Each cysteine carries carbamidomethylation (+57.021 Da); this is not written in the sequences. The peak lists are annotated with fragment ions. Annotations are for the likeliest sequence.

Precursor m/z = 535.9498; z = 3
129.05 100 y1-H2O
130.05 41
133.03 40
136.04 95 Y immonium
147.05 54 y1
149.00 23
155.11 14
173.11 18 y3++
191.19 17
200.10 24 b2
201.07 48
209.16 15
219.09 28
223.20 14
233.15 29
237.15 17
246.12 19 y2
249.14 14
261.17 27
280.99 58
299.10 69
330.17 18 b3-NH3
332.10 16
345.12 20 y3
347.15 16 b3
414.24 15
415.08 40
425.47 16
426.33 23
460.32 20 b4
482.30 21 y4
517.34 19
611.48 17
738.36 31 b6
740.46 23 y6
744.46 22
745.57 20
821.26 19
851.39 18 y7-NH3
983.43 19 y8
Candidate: KAFLYDQEEHVVK - 99%
Modified residues: none | Molecular formula: C74H112N18O22 | Calculated mass: 1604.8199 Da | Mass error: +4.8 ppm | Intensity explained: 43% | Bond coverage: 10 of 12 | Order not fixed by the main ion series: K1-A2

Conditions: The sample material stems from Sus scrofa domesticus. Sample conditions: strain: Yorkshire; material: seminal plasma extracellular vesicles; extract: ultracentrifugation-isolated vesicles, urea lysis, FASP trypsin digest. Cleaved with trypsin. Fragment spectra were generated by HCD and measured on Orbitrap Fusion. MS2 resolution: low (0.5 m/z tolerance).